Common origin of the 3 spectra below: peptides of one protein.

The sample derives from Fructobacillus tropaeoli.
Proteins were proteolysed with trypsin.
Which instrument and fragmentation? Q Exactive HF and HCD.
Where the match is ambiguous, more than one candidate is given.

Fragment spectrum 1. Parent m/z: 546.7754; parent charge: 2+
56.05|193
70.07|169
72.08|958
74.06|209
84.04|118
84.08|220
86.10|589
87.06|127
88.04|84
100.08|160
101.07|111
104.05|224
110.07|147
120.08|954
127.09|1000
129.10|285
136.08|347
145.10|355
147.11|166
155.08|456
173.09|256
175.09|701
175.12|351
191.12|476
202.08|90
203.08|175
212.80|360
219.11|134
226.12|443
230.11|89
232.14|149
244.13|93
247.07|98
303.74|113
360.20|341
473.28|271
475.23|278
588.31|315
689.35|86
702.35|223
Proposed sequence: ATAFNLDQGR 0.99
Peak assignments:
56.05|193 n/a
70.07|169 n/a
72.08|958 n/a
74.06|209 imm(T)
84.04|118 imm(Q-NH3)
84.08|220 n/a
86.10|589 imm(L/I)
87.06|127 imm(N)
88.04|84 imm(D)
100.08|160 n/a
101.07|111 imm(Q)
104.05|224 n/a
110.07|147 n/a
120.08|954 imm(F)
127.09|1000 n/a
129.10|285 n/a
136.08|347 n/a
145.10|355 a2
147.11|166 n/a
155.08|456 b2-H2O
173.09|256 b2
175.09|701 n/a
175.12|351 y1
191.12|476 int. AF-CO
202.08|90 n/a
203.08|175 n/a
212.80|360 n/a
219.11|134 int. AF
226.12|443 b3-H2O
230.11|89 n/a
232.14|149 y2
244.13|93 b3
247.07|98 n/a
303.74|113 n/a
360.20|341 y3
473.28|271 n/a
475.23|278 y4
588.31|315 y5
689.35|86 n/a
702.35|223 y6

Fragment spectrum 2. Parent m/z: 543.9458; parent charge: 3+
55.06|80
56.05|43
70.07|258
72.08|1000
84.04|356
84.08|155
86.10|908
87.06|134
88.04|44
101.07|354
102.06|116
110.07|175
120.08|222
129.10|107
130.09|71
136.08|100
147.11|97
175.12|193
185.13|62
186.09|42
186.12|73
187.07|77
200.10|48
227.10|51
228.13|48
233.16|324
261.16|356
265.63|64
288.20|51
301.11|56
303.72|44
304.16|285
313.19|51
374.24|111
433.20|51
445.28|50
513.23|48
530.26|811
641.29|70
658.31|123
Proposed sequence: IFLAQGENVQPEER 0.99
Peak assignments:
55.06|80 n/a
56.05|43 n/a
70.07|258 imm(P)
72.08|1000 imm(V)
84.04|356 imm(E-H2O)
84.08|155 n/a
86.10|908 imm(L/I)
87.06|134 imm(N)
88.04|44 n/a
101.07|354 imm(Q)
102.06|116 imm(E)
110.07|175 n/a
120.08|222 imm(F)
129.10|107 n/a
130.09|71 n/a
136.08|100 n/a
147.11|97 n/a
175.12|193 y1
185.13|62 int. LA
186.09|42 int. QG
186.12|73 n/a
187.07|77 int. GE
200.10|48 int. AQ
227.10|51 int. PE
228.13|48 int. VQ
233.16|324 a2
261.16|356 b2
265.63|64 y4(2+)
288.20|51 n/a
301.11|56 int. GEN
303.72|44 n/a
304.16|285 y2
313.19|51 int. LAQ
374.24|111 b3
433.20|51 y3
445.28|50 b4
513.23|48 y4-NH3
530.26|811 y4
641.29|70 y5-NH3
658.31|123 y5

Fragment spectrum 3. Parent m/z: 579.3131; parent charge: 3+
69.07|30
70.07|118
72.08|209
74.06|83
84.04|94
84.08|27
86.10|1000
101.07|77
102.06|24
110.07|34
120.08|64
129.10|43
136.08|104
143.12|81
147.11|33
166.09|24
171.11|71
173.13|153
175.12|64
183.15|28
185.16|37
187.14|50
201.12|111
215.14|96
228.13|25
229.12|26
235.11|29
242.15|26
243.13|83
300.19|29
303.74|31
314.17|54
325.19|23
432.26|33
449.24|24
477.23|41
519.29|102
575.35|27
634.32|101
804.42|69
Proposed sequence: LEAYLQTIGLDSSAVR 0.99
Peak assignments:
69.07|30 n/a
70.07|118 n/a
72.08|209 imm(V)
74.06|83 imm(T)
84.04|94 imm(E-H2O)
84.08|27 n/a
86.10|1000 imm(L/I)
101.07|77 imm(Q)
102.06|24 imm(E)
110.07|34 n/a
120.08|64 n/a
129.10|43 n/a
136.08|104 imm(Y)
143.12|81 int. IG-CO
147.11|33 n/a
166.09|24 n/a
171.11|71 int. IG
173.13|153 n/a
175.12|64 y1
183.15|28 n/a
185.16|37 n/a
187.14|50 n/a
201.12|111 int. LD-CO
215.14|96 a2
228.13|25 n/a
229.12|26 int. LD
235.11|29 int. AY
242.15|26 int. LQ
243.13|83 b2
300.19|29 n/a
303.74|31 n/a
314.17|54 b3
325.19|23 n/a
432.26|33 y4
449.24|24 a4
477.23|41 b4
519.29|102 y5
575.35|27 n/a
634.32|101 y6
804.42|69 y8

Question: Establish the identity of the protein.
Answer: Phenylalanine--tRNA ligase beta subunit (pheT, A0A3F3H4E8).

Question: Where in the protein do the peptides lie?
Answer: ATAFNLDQGR (539-548), IFLAQGENVQPEER (595-608), LEAYLQTIGLDSSAVR (642-657).

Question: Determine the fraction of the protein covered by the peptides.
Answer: That is 40 of 818 residues, so 5%.